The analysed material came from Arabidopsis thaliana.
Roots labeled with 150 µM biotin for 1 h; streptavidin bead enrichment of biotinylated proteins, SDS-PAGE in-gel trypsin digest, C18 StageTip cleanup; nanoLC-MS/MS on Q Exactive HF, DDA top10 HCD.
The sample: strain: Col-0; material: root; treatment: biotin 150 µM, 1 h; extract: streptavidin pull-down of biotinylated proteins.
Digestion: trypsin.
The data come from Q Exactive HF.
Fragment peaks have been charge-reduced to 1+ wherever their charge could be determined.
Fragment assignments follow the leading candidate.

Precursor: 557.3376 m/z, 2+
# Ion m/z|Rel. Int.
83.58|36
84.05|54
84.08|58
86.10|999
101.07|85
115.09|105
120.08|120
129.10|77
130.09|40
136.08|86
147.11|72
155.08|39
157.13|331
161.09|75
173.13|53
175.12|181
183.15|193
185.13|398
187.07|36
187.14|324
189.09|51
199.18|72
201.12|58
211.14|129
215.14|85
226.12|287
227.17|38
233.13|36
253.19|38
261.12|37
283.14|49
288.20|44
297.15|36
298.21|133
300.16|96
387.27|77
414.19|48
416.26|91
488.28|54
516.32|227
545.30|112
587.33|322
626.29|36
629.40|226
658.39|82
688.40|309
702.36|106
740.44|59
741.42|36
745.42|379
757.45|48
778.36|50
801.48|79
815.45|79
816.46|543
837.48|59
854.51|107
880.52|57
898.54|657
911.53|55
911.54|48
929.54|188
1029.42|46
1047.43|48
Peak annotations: {"y1": 175.12, "y2": 288.20, "y4": 416.26, "y5": 545.30, "y6": 658.39, "y7": 745.42, "y8": 816.46, "y9": 929.54, "b2": 185.13, "b3": 298.21, "y9-18": 911.53, "a2": 157.13, "int SL-28": 173.13, "int LI-28": 199.18, "int SL": 201.12, "int LI": 227.17, "imm. E-18": 84.05, "imm. L/I": 86.10}
Best candidate: ALIASLEAGLR
Assignment confidence: 0.99
Modifications: none; Error: +4.7 ppm; Intensity explained: 43%; Measured neutral mass: 1112.661 Da